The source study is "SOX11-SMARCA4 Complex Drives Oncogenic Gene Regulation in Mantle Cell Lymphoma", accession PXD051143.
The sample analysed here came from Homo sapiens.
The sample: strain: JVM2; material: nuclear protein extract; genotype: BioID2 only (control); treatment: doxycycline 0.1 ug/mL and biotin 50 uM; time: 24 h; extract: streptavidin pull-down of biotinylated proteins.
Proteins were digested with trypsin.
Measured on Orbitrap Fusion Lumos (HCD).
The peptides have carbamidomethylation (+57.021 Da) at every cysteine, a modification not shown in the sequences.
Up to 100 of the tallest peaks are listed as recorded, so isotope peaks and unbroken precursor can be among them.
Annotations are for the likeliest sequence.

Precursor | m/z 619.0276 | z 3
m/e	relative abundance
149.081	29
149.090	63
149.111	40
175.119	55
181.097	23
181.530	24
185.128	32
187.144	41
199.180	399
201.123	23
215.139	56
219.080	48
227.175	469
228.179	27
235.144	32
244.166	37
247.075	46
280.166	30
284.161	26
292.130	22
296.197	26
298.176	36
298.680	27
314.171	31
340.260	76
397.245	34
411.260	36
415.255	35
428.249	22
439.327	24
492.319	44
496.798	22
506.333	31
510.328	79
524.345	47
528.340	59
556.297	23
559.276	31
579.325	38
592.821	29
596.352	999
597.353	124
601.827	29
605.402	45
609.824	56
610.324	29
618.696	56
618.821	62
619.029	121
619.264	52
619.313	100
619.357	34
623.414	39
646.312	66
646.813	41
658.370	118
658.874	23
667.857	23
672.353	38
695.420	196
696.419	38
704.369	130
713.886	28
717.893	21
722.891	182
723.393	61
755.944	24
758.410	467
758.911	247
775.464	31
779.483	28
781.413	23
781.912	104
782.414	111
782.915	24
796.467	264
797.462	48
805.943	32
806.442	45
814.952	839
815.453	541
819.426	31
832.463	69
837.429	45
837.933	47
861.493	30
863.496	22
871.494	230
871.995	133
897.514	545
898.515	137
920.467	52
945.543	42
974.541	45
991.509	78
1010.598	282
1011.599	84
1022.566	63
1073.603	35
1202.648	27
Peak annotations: 175.119 is y1, 185.128 is int LA, 199.180 is a2, 227.175 is b2, 228.179 is b2 isotope, 314.171 is int LAE, 340.260 is b3, 592.821 is y10-H2O++, 596.352 is b11-NH3++, 601.827 is y10++, 619.029 is precursor+++, 658.370 is y11++, 658.874 is y11++ isotope, 704.369 is y6, 713.886 is y12-H2O++, 722.891 is y12++, 723.393 is y12++ isotope, 758.410 is y13++, 758.911 is y13++ isotope, 805.943 is y14-H2O++, 806.442 is y14-NH3++, 814.952 is y14++, 815.453 is y14++ isotope, 832.463 is y7, 871.494 is y15++, 871.995 is y15++ isotope, 945.543 is y8, 1073.603 is y9, 1202.648 is y10
Plausible peptides:
1) ILLAELEQLKGQGK[+72.0211]SR - 0.65
Precursor neutral mass: 1854.061 Da